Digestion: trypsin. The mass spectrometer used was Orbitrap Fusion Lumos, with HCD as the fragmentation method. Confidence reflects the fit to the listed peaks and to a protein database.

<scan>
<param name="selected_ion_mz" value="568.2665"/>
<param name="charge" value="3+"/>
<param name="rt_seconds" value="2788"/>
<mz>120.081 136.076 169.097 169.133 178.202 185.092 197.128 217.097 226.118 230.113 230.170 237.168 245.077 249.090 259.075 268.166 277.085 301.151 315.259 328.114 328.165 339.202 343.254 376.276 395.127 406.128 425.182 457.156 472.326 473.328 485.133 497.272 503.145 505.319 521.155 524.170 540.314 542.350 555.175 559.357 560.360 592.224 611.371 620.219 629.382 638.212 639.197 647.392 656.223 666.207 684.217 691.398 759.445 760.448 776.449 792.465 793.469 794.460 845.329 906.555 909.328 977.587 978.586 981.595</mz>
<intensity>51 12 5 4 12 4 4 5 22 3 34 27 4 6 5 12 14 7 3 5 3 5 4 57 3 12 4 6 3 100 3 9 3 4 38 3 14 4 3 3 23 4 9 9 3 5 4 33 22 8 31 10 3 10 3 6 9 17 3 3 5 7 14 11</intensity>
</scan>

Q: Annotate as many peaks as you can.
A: 473.33 y(2), 376.28 y(1), 120.08 F immonium, 521.16 b(4), 230.17 whole tag, 647.39 y(4), 684.22 b(5), 237.17 y(2) 2+, 560.36 y(3), 226.12 PQ internal, 656.22 a(5), 794.46 y(5), 277.09 b(2), 136.08 Y immonium, 406.13 b(3), 620.22 b(5)-CH4SO, 666.21 b(5)-H2O, 457.16 b(4)-CH4SO, 249.09 a(2), 259.08 b(2)-H2O, 909.33 b(7), 542.35 y(3)-H2O, 245.08 ED internal, 185.09 SP internal, 776.45 y(5)-H2O, 629.38 y(4)-H2O, 503.15 b(4)-H2O, 845.33 b(7)-CH4SO

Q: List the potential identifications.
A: M[+15.9949]EEDYPQFSSPK[+229.1629] - very high, 99%

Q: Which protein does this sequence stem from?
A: Alpha-2-antiplasmin (Serpinf2, Q61247), residues 480 to 491.